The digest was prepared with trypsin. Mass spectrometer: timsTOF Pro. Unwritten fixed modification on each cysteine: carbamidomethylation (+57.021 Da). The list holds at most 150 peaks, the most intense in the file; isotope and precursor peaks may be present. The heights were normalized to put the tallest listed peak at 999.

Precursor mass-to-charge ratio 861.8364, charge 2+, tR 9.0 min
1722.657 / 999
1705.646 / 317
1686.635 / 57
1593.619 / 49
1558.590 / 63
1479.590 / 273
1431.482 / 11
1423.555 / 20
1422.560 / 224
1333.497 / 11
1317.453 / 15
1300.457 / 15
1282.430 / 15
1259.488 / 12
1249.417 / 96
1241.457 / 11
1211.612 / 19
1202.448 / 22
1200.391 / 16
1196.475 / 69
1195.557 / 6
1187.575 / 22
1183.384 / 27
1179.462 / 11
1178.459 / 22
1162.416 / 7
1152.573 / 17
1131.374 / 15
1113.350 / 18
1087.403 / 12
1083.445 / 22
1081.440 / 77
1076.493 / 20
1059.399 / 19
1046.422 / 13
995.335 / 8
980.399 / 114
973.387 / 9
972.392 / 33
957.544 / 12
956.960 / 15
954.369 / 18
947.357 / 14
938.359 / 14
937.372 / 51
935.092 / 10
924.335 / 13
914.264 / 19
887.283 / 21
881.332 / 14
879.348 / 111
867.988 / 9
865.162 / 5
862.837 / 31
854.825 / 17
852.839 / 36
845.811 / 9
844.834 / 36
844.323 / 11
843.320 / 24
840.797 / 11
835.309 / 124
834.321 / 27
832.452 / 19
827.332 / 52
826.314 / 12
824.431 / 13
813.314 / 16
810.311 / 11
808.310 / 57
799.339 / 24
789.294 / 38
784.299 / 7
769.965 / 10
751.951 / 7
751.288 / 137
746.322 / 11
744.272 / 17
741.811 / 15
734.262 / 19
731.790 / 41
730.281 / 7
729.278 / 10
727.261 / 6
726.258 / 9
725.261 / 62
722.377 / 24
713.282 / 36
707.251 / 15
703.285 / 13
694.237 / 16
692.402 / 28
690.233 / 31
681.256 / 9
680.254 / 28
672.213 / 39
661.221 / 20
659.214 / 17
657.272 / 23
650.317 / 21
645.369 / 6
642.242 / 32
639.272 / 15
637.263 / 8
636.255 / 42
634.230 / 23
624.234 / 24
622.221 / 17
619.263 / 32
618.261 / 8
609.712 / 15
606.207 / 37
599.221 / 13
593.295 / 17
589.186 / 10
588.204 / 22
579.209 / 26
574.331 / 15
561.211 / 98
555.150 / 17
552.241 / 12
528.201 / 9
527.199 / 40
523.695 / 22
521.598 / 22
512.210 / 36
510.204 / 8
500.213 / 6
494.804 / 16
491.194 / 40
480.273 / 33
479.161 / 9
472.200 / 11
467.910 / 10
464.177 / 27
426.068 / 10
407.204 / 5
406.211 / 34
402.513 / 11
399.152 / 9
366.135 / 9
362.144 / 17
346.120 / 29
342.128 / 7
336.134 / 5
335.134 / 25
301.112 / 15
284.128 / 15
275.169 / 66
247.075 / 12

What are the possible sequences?
ENGPEDTTQDDDMKQ (confident, 99%)

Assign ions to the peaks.
y2 (275.169), b3 (301.112), int PED (342.128), int EDT (346.120), int GPED (399.152), y3 (406.211), b5 (527.199), b5 iso1 (528.201), y5-H2O (618.261), b6-H2O (624.234), y5 (636.255), y5 iso1 (637.263), b6 (642.242), y12-NH3^2 (703.285), b7-H2O (725.261), b7-H2O iso1 (726.258), b7-H2O iso2 (727.261), y13-NH3^2 (731.790), y6-NH3 (734.262), y6 (751.288), b8-H2O (826.314), parent-H2O^2 (852.839), y7 (879.348), b9-H2O (954.369), b9 (972.392), b9 iso1 (973.387), y8 (980.399), y9 (1081.440), b10 (1087.403), y10-H2O (1178.459), y10-H2O iso1 (1179.462), y10 (1196.475), b11 (1202.448), b12-NH3 (1300.457), b12 (1317.453), y12 (1422.560), y12 iso1 (1423.555), b13-NH3 (1431.482), y13 (1479.590), b14-H2O (1558.590), y14 (1593.619), parent (1722.657)

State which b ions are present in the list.
b3, b5, b6, b9, b10, b11 and b12.

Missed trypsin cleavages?
The count is 1, after K14.